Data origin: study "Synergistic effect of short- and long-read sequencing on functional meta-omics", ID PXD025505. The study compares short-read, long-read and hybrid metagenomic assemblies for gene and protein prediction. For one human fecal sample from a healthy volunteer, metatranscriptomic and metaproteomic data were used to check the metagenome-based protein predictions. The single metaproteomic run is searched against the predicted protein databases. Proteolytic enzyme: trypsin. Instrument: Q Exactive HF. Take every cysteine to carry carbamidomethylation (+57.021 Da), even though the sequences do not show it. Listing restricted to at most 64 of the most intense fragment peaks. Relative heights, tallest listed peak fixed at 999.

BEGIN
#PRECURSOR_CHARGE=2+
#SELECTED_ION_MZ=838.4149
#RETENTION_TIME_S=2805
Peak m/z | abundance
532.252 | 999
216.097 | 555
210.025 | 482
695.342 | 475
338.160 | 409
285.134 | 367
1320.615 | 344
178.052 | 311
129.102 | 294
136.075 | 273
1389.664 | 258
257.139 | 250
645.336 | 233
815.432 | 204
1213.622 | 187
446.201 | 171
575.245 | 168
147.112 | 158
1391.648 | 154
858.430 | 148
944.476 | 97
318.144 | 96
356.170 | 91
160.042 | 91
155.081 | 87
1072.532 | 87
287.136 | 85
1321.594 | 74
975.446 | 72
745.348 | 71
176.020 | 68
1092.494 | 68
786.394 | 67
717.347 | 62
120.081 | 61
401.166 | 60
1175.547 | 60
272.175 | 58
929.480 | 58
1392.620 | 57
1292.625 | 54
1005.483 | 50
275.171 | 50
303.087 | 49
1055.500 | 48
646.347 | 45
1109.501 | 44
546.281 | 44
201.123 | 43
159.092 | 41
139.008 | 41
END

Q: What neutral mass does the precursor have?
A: Multiplying (m/z − 1.00728) by 2 gives a neutral mass of 1674.815 Da.

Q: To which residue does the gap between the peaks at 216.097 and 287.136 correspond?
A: The gap equals 71.039 and corresponds to alanine (A), which has a residue mass of 71.037.

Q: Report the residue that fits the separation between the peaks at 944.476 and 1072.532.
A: That is a gap of 128.056, so it matches glutamine (Q) (residue mass 128.059).

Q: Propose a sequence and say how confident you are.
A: SQAPGYQEGIIPCGAK
Est. probability: 90%

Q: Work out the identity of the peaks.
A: 129.102 y1-18; 136.075 imm Y; 147.112 y1; 155.081 internal PG; 201.123 y2-17; 216.097 b2; 275.171 y3; 287.136 b3; 318.144 internal PGY; 446.201 internal PGYQ; 532.252 y5; 575.245 internal PGYQE; 645.336 y6; 695.342 y13^2+; 815.432 y8; 944.476 y9; 1055.500 y10-17; 1072.532 y10; 1292.625 y12; 1389.664 y13